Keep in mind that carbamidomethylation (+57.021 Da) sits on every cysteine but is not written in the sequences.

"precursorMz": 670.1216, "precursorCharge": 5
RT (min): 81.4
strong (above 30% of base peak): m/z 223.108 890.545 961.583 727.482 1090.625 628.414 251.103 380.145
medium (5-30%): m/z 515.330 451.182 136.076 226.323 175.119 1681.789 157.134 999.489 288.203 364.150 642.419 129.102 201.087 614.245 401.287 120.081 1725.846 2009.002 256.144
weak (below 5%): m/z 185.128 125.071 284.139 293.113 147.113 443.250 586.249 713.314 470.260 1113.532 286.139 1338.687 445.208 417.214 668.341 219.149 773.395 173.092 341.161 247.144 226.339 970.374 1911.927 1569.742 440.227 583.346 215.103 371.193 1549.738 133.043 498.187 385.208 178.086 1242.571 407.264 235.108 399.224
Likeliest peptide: AIVDALPPPCESACALPMDVDKWFHHQKN (60%)
Measured neutral mass: 3345.572 Da
Ion assignments: immonium F at 120.081 | immonium C(cam) at 133.043 | a2 at 157.134 | b2 at 185.128 | b4 at 399.224 | b5 at 470.260 | b6 at 583.346 | y13 at 1681.789
Apparently also in the isolation window: SYEAYVLNIIR [z=2] - y1 at 175.119 | b2 at 251.103 | y2 at 288.203 | b3 at 380.145 | y3 at 401.287 | b4 at 451.182 | y4 at 515.330 | b5 at 614.245 | y5 at 628.414 | b6 at 713.314 | y6 at 727.482 | y7 at 890.545 | y8 at 961.583 | y9 at 1090.625

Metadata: In terms of species, the sample is from Rattus norvegicus. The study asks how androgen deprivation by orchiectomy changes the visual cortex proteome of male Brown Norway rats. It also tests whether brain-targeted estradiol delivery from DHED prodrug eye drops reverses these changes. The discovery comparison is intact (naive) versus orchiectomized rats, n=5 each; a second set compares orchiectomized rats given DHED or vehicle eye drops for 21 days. The proteins had been digested by trypsin. Spectrometer: Orbitrap Exploris 480.